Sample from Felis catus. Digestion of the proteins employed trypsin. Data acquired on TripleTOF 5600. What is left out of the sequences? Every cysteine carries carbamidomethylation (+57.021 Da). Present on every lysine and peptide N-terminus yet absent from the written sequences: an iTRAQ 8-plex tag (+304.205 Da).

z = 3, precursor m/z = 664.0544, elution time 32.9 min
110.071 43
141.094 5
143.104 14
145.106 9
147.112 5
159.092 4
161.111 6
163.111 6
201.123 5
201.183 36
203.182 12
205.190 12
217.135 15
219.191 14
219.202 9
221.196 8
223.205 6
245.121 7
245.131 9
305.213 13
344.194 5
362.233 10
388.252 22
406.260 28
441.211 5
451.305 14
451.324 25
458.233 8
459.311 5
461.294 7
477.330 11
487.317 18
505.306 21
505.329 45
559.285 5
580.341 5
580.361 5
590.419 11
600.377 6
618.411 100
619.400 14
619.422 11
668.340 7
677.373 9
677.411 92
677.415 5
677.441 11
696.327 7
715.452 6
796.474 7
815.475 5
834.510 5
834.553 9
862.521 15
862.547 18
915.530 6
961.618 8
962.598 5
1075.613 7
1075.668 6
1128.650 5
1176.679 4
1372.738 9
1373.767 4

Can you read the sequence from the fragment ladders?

The precursor appears at m/z 664.0544 with charge 3+; its neutral mass is 1989.141 Da.

y-ion ladder, read starting at the C-terminus, from H2O plus a proton (19.018):
y1 451.324: +432.306 = K(+304.21)
y2 580.361: +129.037 = E
y3 677.415: +97.054 = P
y5 915.530: +238.115 = a gap, perhaps H + T
y7 1128.650: +213.120 = a gap, perhaps G + R, or N + V
From the last y ion up to MH+: 861.50 = an unread stretch

From the N-terminus, the b series, with one proton (1.007) as its origin:
b1 406.260: +405.253 = T with the terminal +304.21
b2 505.329: +99.069 = V
b3 618.411: +113.082 = L/I
b4 715.452: +97.041 = P
b5 862.521: +147.069 = F
b? 1176.679: +314.158 = an unread stretch

Between the cleavages of b 1176.679 and y 915.530, by the precursor mass: 101.05 = T
Between the cleavages of b 1176.679 and y 677.415, by the precursor mass: 137.06 = H

The steps fix TVLPF[gap 213.120]THPEK, where a mass stands for residues that they leave open. L is written for L/I.

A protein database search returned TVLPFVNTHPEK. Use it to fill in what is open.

Gap 213.120 -> VN (213.111)
Its calculated mass is 1989.151 Da, and the precursor gives 1989.141.

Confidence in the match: 0.99
Assigned peaks: 110.071 (immonium H), 305.213 (cleaved tag), 344.194 (internal-PFV), 406.260 (b1), 451.324 (y1), 477.330 (a2), 487.317 (b2-18), 505.329 (b2), 559.285 (internal-PFVNT), 580.361 (y2), 590.419 (a3), 618.411 (b3), 677.415 (y3), 715.452 (b4), 796.474 (y4-18), 862.521 (b5), 915.530 (y5), 961.618 (b6), 1128.650 (y7), 1176.679 (b8), 1372.738 (y9)